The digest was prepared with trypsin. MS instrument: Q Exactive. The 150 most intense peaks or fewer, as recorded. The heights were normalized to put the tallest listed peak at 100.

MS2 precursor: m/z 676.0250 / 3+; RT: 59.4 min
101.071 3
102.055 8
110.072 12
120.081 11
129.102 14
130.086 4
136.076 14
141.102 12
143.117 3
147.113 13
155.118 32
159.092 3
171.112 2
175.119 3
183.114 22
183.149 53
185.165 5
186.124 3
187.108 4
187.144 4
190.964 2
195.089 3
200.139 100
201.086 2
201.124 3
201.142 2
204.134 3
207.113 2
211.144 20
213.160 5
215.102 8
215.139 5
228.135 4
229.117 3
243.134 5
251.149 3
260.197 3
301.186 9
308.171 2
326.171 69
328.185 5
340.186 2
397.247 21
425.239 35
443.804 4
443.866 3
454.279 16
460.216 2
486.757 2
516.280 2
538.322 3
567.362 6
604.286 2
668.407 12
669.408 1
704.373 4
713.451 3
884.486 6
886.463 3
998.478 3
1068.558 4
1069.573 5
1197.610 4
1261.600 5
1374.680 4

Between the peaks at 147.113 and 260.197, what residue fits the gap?
The peaks are 113.084 apart, matching leucine or isoleucine (L/I) with residue mass 113.084.

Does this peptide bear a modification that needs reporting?
Yes, record oxidation on M10.

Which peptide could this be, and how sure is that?
NIPIDVIETM(ox)TDTIGHLK 0.99

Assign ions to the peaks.
102.055 (Imm-E) | 110.072 (Imm-H) | 129.102 (y1-H2O) | 130.086 (y1-NH3) | 147.113 (y1) | 200.139 (a2) | 201.142 (a2 isotope) | 228.135 (b2) | 260.197 (y2) | 308.171 (internal IGH) | 326.171 (internal PID) | 328.185 (internal IDV) | 425.239 (internal PIDV) | 454.279 (y4) | 538.322 (internal PIDVI) | 567.362 (y5) | 668.407 (y6) | 669.408 (y6 isotope) | 884.486 (y8) | 1197.610 (y11-CH4SO) | 1261.600 (y11) | 1374.680 (y12)